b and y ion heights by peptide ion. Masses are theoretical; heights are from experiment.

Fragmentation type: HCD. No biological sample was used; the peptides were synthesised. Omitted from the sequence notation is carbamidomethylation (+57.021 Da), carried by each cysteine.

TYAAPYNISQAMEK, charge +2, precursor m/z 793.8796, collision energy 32
336.155,100.0 (b3)
265.118,97.8 (b2)
1180.567,95.6 (y10)
693.324,36.7 (y6)
590.787,25.6 (y10 2+)
920.451,24.4 (y8)
1322.641,17.8 (y12)
1083.514,15.6 (y9)
1251.604,15.6 (y11)
806.408,14.4 (y7)
407.193,10.0 (b4)
478.233,10.0 (y4)
606.292,8.9 (y5)
147.113,5.6 (y1)
276.155,5.6 (y2)
626.306,4.4 (y11 2+)
542.261,1.1 (y9 2+)

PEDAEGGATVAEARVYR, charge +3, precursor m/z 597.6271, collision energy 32
782.889,100.0 (y15 2+)
625.336,64.0 (y12 2+)
847.411,63.0 (y16 2+)
725.376,49.0 (y14 2+)
689.857,35.0 (y13 2+)
342.130,23.0 (b3)
227.103,21.0 (b2)
596.825,9.0 (y11 2+)
332.698,7.0 (y5 2+)
175.119,6.0 (y1)
413.167,6.0 (b4)
542.209,4.0 (b5)
532.796,3.0 (y9 2+)
568.315,3.0 (y10 2+)
664.389,3.0 (y5)
437.251,2.0 (y3)
482.272,2.0 (y8 2+)

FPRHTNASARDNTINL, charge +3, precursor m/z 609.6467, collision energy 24
791.398,100.0 (b14 2+)
791.906,84.0 (y14 2+)
734.856,45.0 (b13 2+)
848.419,37.0 (b15 2+)
246.145,35.0 (y2)
132.102,13.0 (y1)
412.712,5.0 (b7 2+)
574.320,5.0 (y5)
377.193,4.0 (b6 2+)
538.288,4.0 (b4)
627.310,4.0 (b11 2+)
684.332,4.0 (b12 2+)
359.229,2.0 (y3)
456.228,2.0 (b8 2+)
1003.517,2.0 (y9)
569.797,1.0 (b10 2+)

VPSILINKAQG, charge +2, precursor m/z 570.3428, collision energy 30
520.809,100.0 (y10 2+)
743.441,58.0 (y7)
630.357,48.0 (y6)
197.128,41.0 (b2)
517.273,41.0 (y5)
943.557,35.0 (y9)
284.160,20.0 (b3)
856.525,18.0 (y8)
397.245,16.0 (b4)
510.329,15.0 (b5)
204.098,13.0 (y2)
403.230,13.0 (y4)
1040.610,9.0 (y10)
936.588,8.0 (b9)
623.413,7.0 (b6)
532.827,5.0 (b10 2+)
737.456,5.0 (b7)
275.135,4.0 (y3)

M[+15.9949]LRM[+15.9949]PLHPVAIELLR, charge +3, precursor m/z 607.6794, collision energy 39
714.451,100.0 (y6)
910.572,93.2 (y8)
813.519,37.5 (y7)
175.119,36.4 (y1)
282.635,28.4 (b4 2+)
643.414,25.0 (y5)
455.790,19.3 (y8 2+)
401.287,18.2 (y3)
530.330,18.2 (y4)
564.263,18.2 (b4)
774.400,18.2 (b6)
456.233,10.2 (b7 2+)
417.228,5.7 (b3)
288.203,4.5 (y2)
331.162,4.5 (b5 2+)
524.319,4.5 (y9 2+)
589.812,4.5 (b10 2+)
1047.631,4.5 (y9)
554.294,3.4 (b9 2+)
261.127,2.3 (b2)
504.760,2.3 (b8 2+)
629.388,2.3 (y11 2+)
710.876,2.3 (b12 2+)

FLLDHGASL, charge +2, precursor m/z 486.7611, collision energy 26
712.362,100.0 (y7)
261.160,34.0 (b2)
599.278,20.0 (y6)
825.446,15.0 (y8)
132.102,7.0 (y1)
219.134,6.0 (y2)
754.388,5.0 (b7)
841.420,5.0 (b8)
484.251,4.0 (y5)
356.685,3.0 (y7 2+)
413.227,3.0 (y8 2+)
374.244,1.0 (b3)
626.330,1.0 (b5)

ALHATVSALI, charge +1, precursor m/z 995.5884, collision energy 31
322.187,100.0 (b3)
494.272,63.0 (b5)
393.224,61.0 (b4)
751.410,39.0 (b8)
593.341,38.0 (b6)
680.373,36.0 (b7)
864.494,31.0 (b9)
811.467,12.0 (y8)

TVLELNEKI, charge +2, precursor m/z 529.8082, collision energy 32
858.493,100.0 (y7)
201.123,68.0 (b2)
745.409,33.0 (y6)
616.366,32.0 (y5)
503.282,19.0 (y4)
260.197,18.0 (y2)
389.239,8.0 (y3)
314.207,6.0 (b3)
429.750,4.0 (y7 2+)
957.562,4.0 (y8)
132.102,3.0 (y1)
443.250,3.0 (b4)

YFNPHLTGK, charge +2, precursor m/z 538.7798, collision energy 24
652.378,100.0 (y6)
766.421,94.0 (y7)
311.139,57.0 (b2)
383.714,30.0 (y7 2+)
425.182,28.0 (b3)
457.248,23.0 (y8 2+)
555.325,16.0 (y5)
913.489,16.0 (y8)
305.182,12.0 (y3)
418.266,8.0 (y4)
204.134,7.0 (y2)
772.378,7.0 (b6)
278.166,6.0 (y5 2+)
659.294,4.0 (b5)
873.425,4.0 (b7)
326.692,3.0 (y6 2+)
147.113,2.0 (y1)
930.447,2.0 (b8)

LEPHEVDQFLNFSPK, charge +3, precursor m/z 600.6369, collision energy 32
244.166,100.0 (y2)
592.309,83.0 (y5)
705.393,68.0 (y6)
243.134,58.0 (b2)
331.198,39.0 (y3)
948.442,31.0 (b8)
147.113,29.0 (y1)
852.461,28.0 (y7)
1095.510,20.0 (b9)
478.266,18.0 (y4)
820.384,18.0 (b7)
730.862,13.0 (y12 2+)
353.182,11.0 (b6 2+)
606.288,10.0 (b5)
474.725,7.0 (b8 2+)
1323.658,7.0 (y11)
477.246,6.0 (b4)
980.520,5.0 (y8)
1194.615,5.0 (y10)
548.259,4.0 (b9 2+)
410.695,3.0 (b7 2+)
426.734,3.0 (y7 2+)
843.910,3.0 (y14 2+)

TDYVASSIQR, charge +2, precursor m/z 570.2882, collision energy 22
661.363,100.0 (y6)
380.145,53.0 (b3)
590.326,42.0 (y5)
760.431,35.0 (y7)
479.214,24.0 (b4)
217.082,22.0 (b2)
923.495,22.0 (y8)
462.251,18.0 (y8 2+)
503.294,12.0 (y4)
550.251,11.0 (b5)
175.119,4.0 (y1)
303.178,4.0 (y2)
416.262,4.0 (y3)
637.283,3.0 (b6)
1038.521,1.0 (y9)